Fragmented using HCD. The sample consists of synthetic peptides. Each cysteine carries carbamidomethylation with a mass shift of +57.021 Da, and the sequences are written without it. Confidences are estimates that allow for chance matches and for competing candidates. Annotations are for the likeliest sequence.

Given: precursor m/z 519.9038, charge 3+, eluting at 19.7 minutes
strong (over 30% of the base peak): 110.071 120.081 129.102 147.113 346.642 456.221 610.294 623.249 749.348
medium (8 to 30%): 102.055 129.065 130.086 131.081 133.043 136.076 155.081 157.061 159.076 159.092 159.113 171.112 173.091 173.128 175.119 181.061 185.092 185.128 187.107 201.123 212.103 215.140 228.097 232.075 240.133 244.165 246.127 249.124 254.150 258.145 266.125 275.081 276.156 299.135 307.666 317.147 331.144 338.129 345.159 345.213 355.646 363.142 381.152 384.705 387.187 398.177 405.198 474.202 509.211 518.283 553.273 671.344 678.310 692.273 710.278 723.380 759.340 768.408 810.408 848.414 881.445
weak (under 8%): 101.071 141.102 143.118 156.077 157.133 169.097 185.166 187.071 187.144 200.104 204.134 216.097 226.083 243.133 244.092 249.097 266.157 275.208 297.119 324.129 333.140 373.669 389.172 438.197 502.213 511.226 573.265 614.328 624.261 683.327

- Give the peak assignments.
  147.113: y1; 276.156: y2; 405.198: y3; 518.283: y4; 678.310: y5; 749.348: y6; 848.414: y7; 266.125: b2; 381.152: b3; 509.211: b4; 623.249: b5; 710.278: b6; 355.646: b6^2+; 129.102: y1-H2O; 130.086: y1-NH3; 258.145: y2-H2O; 387.187: y3-H2O; 331.144: y5-NH3^2+; 249.097: b2-NH3; 363.142: b3-H2O; 692.273: b6-H2O; 346.642: b6-H2O^2+; 345.159: internal-ACI; 474.202: internal-ACIE; 101.071: immonium Q; 102.055: immonium E; 110.071: immonium H; 133.043: immonium C(cam)

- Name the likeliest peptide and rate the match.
    HQDQNSVACIEEK	0.99

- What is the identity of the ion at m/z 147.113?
  At m/z 147.113: y1, corresponding to the last residue (K), charge 1+.

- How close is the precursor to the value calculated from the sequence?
  The error is +0.4 ppm, given a calculated m/z of 519.9036.

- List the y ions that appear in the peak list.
  y1, y2, y3, y4, y5, y6 and y7.